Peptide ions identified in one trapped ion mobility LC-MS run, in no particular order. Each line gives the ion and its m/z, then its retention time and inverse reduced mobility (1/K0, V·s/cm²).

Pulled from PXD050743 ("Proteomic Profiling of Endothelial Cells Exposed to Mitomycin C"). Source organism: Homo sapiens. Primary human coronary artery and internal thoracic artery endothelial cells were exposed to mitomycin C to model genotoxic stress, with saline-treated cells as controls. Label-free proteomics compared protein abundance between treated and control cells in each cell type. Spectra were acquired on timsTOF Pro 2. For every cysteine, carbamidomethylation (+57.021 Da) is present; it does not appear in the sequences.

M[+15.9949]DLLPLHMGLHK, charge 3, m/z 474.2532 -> 1/K0 0.778, RT 36.3 min
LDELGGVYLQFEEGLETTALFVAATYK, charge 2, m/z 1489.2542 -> 1/K0 1.440, RT 64.2 min